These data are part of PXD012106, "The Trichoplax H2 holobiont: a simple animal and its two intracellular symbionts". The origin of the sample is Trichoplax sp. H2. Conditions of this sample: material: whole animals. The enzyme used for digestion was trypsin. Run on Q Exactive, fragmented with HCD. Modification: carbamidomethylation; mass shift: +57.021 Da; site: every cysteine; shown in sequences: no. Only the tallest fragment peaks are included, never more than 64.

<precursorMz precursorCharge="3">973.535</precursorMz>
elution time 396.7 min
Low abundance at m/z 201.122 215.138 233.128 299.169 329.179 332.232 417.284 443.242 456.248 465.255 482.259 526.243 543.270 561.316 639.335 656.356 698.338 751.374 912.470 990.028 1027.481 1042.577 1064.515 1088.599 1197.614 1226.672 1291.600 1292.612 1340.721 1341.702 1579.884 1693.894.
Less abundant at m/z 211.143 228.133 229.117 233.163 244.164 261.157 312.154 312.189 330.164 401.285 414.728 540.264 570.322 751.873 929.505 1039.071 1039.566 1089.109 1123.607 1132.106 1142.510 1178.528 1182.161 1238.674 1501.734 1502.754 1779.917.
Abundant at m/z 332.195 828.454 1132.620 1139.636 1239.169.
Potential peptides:
  LDTLNVSVVRPEALANSPLTPSQDILR [0.99]
Chemical formula: C127H216N36O42
Calculated mass: 2917.5873 Da
Backbone bonds with an ion: 13 of 26
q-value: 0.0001
Neutral mass: 2917.583 Da
Order taken from the database: L1-D2, N5-V6, V9-A15, P21-D24, I25-R27
Labelled peaks:
201.122: a2
211.143: internal PL
215.138: internal TL
228.133: internal LN
229.117: b2
299.169: internal LAN
312.154: b3-H2O
312.189: internal PLT
329.179: internal TLN
330.164: b3
401.285: y3
414.728: y7^2
443.242: b4
456.248: y8-H2O^2
465.255: y8^2
482.259: internal PEALA
540.264: b5-NH3
561.316: y10-H2O^2
570.322: y10^2
639.335: b6-NH3
656.356: b6
828.454: y7
912.470: y8-NH3
929.505: y8
1039.071: y19^2
1039.566: y19^2 iso1
1042.577: y9
1088.599: y20^2
1089.109: y20^2 iso1
1123.607: y21-NH3^2
1132.106: y21^2
1139.636: y10
1226.672: y11
1238.674: y23^2
1340.721: y12